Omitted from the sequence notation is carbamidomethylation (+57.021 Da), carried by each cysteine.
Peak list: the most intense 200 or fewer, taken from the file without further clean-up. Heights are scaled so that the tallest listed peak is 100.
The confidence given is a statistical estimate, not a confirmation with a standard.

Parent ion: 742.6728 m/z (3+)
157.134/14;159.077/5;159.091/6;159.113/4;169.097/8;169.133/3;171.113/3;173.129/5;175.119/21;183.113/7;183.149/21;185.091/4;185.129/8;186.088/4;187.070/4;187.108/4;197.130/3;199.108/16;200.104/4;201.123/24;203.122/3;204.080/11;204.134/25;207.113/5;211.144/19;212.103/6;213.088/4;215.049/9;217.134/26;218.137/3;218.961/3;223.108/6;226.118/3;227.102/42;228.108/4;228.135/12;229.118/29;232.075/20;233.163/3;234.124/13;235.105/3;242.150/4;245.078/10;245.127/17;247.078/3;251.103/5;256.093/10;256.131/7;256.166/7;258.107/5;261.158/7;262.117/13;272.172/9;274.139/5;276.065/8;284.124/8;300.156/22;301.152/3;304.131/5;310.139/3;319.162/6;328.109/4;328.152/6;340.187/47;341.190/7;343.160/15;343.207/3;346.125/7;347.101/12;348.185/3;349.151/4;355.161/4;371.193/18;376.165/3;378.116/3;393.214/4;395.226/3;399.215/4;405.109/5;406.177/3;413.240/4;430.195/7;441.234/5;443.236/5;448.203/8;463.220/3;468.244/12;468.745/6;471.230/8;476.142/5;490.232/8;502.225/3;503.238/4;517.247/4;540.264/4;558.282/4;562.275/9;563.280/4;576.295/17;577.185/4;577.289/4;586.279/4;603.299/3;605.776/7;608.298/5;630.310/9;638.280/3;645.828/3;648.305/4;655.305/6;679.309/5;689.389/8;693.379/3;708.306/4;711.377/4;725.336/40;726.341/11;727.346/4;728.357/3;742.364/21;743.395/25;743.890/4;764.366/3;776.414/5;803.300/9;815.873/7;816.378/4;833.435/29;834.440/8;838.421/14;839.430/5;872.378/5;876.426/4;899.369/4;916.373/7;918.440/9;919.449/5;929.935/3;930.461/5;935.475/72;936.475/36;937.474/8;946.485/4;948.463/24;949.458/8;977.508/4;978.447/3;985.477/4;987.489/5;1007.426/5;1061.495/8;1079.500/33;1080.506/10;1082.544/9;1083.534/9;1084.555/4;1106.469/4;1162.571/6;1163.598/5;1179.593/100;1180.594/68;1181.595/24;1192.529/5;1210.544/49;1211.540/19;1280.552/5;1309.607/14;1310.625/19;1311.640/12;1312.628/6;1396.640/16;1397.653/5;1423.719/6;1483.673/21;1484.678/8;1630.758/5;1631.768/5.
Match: ACDETPELMPFPIYYSHR, 99%
PTMs: only the fixed ones
Formula: C100H144N24O30S2
Calculated mass: 2224.9922 Da
Mass error: +2.0 ppm
Explained intensity: 38%
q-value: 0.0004
Peptide ends: one end was not made by the enzyme
Order taken from the database: A1-C2, T5-E7, S16-H17
Marked peaks: 175.119 [y1], 399.215 [y3], 562.275 [y4], 725.336 [y5], 838.421 [y6], 935.475 [y7], 468.244 [y7++], 1082.544 [y8], 1179.593 [y9], 1310.625 [y10], 1423.719 [y11], 232.075 [b2], 347.101 [b3], 476.142 [b4], 916.373 [b8], 708.306 [y5-NH3], 918.440 [y7-NH3], 1162.571 [y9-NH3], 1483.673 [b13-H2O], 204.080 [a2], 310.139 [ETP-H2O internal], 328.152 [ETP internal], 340.187 [PEL internal], 346.125 [DET internal], 405.109 [CDE internal], 441.234 [TPEL internal], 471.230 [PELM internal], 341.190 [PEL internal iso1], 468.745 [y7++ iso1], 563.280 [y4 iso1], 726.341 [y5 iso1], 727.346 [y5 iso2], 839.430 [y6 iso1], 919.449 [y7-NH3 iso1], 936.475 [y7 iso1], 937.474 [y7 iso2], 1180.594 [y9 iso1], 1181.595 [y9 iso2], 1311.640 [y10 iso1], 1484.678 [b13-H2O iso1]

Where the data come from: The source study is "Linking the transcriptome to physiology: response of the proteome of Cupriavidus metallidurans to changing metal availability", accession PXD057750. The biological material was derived from Cupriavidus metallidurans CH34. Experimental condition: medium: Tris-buffered mineral salt medium with sodium gluconate. Protease used: trypsin. Precursors were fragmented using HCD; instrument: Orbitrap Exploris 480.